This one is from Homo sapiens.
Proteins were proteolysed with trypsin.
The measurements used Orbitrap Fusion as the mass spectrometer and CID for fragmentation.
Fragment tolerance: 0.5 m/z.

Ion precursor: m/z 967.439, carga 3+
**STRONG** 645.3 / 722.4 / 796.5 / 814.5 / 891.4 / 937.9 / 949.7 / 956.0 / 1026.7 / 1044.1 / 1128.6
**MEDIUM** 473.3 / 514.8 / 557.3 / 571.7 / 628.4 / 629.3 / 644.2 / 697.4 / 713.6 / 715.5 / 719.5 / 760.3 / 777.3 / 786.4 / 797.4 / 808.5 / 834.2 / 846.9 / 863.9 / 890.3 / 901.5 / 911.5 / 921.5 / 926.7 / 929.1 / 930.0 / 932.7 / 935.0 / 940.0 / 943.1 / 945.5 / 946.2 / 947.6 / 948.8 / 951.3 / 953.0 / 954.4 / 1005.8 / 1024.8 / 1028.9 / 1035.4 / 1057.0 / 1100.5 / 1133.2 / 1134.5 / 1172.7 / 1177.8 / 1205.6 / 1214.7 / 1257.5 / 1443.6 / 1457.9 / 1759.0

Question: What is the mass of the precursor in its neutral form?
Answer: Applying (m/z − 1.00728) × 3 yields 2899.295 Da.

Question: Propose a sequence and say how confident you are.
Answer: [TMT6plex]-DLVASVPDMQGDGEDNHMDGDK[Acetyl]GAR (0.99)

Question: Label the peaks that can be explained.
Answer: y4 473.3, b3 557.3, y10^2 571.7, b4 or y6-17 628.4, y6 645.3, b5-18 697.4, b5 715.5, y13^2 722.4, y7 760.3, b6-18 796.5, b6-18 isotope 797.4, y15^2 808.5, b6 814.5, y8 891.4, b7 911.5, y17^2 937.9, b17^2 1005.8, b8 1026.7, y19^2 1044.1, b19^2 1128.6, y22^2 1172.7, b21-18^2 1205.6, b21^2 1214.7, y11 1257.5, y13 1443.6, b12 1457.9, b15 1759.0